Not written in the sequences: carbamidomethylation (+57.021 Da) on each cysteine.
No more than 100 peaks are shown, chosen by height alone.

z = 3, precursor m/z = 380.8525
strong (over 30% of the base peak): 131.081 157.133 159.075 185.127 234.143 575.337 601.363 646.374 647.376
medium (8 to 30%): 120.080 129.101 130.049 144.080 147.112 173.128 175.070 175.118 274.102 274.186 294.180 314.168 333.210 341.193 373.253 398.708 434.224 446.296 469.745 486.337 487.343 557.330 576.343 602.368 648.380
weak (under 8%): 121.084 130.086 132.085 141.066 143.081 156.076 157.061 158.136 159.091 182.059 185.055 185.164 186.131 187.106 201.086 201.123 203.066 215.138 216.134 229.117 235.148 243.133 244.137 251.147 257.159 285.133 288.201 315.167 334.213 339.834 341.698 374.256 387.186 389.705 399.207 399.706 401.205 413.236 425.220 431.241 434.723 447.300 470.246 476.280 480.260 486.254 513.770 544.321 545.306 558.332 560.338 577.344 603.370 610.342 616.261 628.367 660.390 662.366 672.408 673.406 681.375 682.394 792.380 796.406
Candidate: DSAADHLHFK
ID confidence: confident
Molecular formula: C50H73N15O16 | Mass error: -0.3 ppm | Explained intensity: 19% | Cleavages seen: 8 of 9 | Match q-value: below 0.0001 | Residues the ladder does not order: D1-S2
Ion assignments: y1-H2O (129.10), a2 (175.07), y1 (147.11), y7^2 (434.22), y8^2 (469.75), b3 (274.10), Imm-F (120.08), y5^2 (341.19), y6^2 (398.71), y2 (294.18), y8^2 13C (470.25), y1-NH3 (130.09), y7^2 13C (434.72), y3 (431.24), b2 (203.07), b2-H2O (185.06), y4 (544.32), y5^2 13C (341.70), y6^2 13C (399.21), y5 (681.38), y6^2 13C2 (399.71), y7-H2O^2 (425.22), y6-H2O^2 (389.71), y6 (796.41)

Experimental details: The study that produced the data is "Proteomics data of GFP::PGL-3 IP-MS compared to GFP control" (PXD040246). organism=Caenorhabditis elegans. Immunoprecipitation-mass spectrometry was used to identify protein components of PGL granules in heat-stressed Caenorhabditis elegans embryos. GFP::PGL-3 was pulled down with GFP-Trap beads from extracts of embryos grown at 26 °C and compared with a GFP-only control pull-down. Sample details: material: embryos; treatment: heat stress (26 °C); extract: GFP-Trap immunoprecipitation. Protein cleavage by trypsin. Precursors were fragmented using HCD; instrument: Orbitrap Exploris 480.